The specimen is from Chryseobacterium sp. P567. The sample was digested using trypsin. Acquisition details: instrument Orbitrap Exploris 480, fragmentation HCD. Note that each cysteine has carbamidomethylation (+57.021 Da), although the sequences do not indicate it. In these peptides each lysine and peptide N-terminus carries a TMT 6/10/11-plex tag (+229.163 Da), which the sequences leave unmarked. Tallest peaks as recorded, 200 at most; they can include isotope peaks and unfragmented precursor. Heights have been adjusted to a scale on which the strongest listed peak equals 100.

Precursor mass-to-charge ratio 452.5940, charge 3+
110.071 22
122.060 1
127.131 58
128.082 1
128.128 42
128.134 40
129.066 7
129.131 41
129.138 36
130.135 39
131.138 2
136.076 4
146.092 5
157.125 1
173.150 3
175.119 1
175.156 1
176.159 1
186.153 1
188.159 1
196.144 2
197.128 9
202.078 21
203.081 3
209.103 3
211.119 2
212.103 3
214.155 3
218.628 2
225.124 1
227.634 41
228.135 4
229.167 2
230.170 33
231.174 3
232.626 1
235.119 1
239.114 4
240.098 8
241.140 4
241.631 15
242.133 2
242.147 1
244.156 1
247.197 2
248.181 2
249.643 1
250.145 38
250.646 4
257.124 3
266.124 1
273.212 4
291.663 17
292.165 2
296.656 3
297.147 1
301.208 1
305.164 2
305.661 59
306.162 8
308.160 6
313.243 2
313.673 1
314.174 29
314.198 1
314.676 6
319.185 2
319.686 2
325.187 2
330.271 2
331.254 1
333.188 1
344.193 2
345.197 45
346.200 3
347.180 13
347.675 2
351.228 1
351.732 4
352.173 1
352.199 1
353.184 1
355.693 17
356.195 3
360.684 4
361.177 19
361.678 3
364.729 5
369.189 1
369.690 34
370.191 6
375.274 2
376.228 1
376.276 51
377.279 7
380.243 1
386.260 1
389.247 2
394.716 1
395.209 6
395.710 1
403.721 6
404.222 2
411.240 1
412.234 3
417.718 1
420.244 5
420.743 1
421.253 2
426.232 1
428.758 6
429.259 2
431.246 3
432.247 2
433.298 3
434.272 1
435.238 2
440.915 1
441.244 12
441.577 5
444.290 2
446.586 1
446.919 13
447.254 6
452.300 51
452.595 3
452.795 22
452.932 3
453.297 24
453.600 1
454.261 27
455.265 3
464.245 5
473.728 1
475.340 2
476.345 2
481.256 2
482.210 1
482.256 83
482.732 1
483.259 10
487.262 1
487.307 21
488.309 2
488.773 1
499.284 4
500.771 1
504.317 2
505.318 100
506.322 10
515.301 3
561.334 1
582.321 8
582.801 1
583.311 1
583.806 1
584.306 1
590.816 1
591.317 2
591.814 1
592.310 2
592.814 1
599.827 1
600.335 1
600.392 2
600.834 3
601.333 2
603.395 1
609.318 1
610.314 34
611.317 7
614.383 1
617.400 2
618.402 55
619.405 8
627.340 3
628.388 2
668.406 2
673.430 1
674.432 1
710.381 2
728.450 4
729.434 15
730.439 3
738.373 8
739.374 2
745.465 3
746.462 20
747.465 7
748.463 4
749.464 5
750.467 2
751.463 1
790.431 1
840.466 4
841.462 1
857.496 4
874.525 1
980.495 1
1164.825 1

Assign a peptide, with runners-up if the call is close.
DHQQIEK (very strong)

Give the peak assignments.
110.071: imm. H | 127.131: tag reporter | 128.128: tag reporter | 128.134: tag reporter | 129.131: tag reporter | 129.138: tag reporter | 130.135: tag reporter | 131.138: tag reporter | 214.155: int QI-CO | 230.170: tag ion | 231.174: tag ion 13C | 232.626: b2-H2O^2+ | 241.631: b2^2+ | 242.133: b2^2+ 13C | 242.147: int QI | 244.156: y2-H2O^2+ | 257.124: int QQ | 266.124: int HQ | 296.656: b3-H2O^2+ | 297.147: b3-NH3^2+ | 305.661: b3^2+ | 306.162: b3^2+ 13C | 345.197: b1 | 346.200: b1 13C | 360.684: b4-H2O^2+ | 361.177: b4-NH3^2+ | 361.678: b4-NH3^2+ 13C | 364.729: y4-H2O^2+ | 369.690: b4^2+ | 370.191: b4^2+ 13C | 376.276: y1 | 377.279: y1 13C | 417.718: b5-NH3^2+ | 426.232: b5^2+ | 428.758: y5-H2O^2+ | 429.259: y5-H2O^2+ 13C | 446.586: prec-H2O^3+ | 446.919: prec-NH3^3+ | 447.254: prec-NH3^3+ 13C | 452.595: prec^3+ | 452.932: prec^3+ 13C | 454.261: a2 | 455.265: a2 13C | 464.245: b2-H2O | 482.256: b2 | 483.259: b2 13C | 487.307: y2-H2O | 488.309: y2-H2O 13C | 505.318: y2 | 506.322: y2 13C | 582.321: a3 | 600.392: y3-H2O | 610.314: b3 | 611.317: b3 13C | 618.402: y3 | 619.405: y3 13C | 710.381: a4 | 728.450: y4-H2O | 729.434: y4-NH3 | 730.439: y4-NH3 13C | 738.373: b4 | 739.374: b4 13C | 746.462: y4 | 747.465: y4 13C | 748.463: y4 13C2 | 857.496: y5-NH3 | 874.525: y5 | 980.495: b6

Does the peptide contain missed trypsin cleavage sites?
None.

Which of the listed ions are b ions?
b1, b2, b3, b4, b5 and b6.

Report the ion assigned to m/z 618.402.
The ion y3 gives the peak at m/z 618.402; it corresponds to the last 3 residues (IEK), charge 1+.

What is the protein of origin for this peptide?
Leucine--tRNA ligase (leuS, A0A0N1KSZ6, Chryseobacterium indologenes), residues 4 to 10 (other genes whose proteins hold it: 1).